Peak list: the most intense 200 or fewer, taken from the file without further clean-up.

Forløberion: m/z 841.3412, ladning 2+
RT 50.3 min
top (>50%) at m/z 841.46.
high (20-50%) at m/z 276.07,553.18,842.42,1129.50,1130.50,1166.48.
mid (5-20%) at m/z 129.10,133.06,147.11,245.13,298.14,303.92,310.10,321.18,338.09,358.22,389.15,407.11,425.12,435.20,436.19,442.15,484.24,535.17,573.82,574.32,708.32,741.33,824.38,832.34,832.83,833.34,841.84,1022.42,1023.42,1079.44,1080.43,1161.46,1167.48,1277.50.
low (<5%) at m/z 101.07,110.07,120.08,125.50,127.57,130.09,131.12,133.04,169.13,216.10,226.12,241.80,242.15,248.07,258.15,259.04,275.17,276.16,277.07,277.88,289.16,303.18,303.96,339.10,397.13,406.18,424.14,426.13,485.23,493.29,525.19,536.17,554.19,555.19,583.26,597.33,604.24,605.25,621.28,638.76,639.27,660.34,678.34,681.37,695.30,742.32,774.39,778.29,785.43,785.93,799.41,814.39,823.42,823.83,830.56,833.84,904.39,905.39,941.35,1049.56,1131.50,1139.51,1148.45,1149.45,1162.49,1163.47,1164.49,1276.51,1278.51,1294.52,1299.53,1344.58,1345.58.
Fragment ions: 147.11: y1 +K, 276.16: y2 +E, 436.19: y3 +C[+57.0215], 583.26: y4 +F, 741.33: y6 +GT, 904.39: y7 +Y, 1129.50: y9 +PQ, 1344.58: y11 +SQ, 338.09: b3 +C[+39.9949]GH, 425.12: b4 +S, 553.18: b5 +Q, 778.29: b7 +PQ, 941.35: b8 +Y, 129.10: y1-H2O, 130.09: y1-NH3, 258.15: y2-H2O, 407.11: b4-H2O, 535.17: b5-H2O, 310.10: a3, 397.13: a4, 525.19: a5, 832.34: p-H2O(2+), 832.83: p-NH3(2+), 101.07: imm(Q), 110.07: imm(H), 120.08: imm(F), 133.04: imm(C(cam)), 339.10: b3 13C, 426.13: b4 13C, 536.17: b5-H2O 13C, 554.19: b5 13C, 555.19: b5 13C2, 833.34: p-NH3(2+) 13C, 833.84: p-NH3(2+) 13C2, 905.39: y7 13C, 1130.50: y9 13C, 1131.50: y9 13C2, 1345.58: y11 13C
Putative IDs:
  C[+39.9949]GHSQPQYGTFC[+57.0215]EK (prob. 70%)

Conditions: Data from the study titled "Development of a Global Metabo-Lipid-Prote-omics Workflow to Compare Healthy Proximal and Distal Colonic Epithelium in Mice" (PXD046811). The biological source of the sample is Mus musculus. Sample conditions: genotype: wild type; health: healthy. Cleaved with trypsin. Fragment spectra were generated by HCD and measured on Q Exactive HF-X.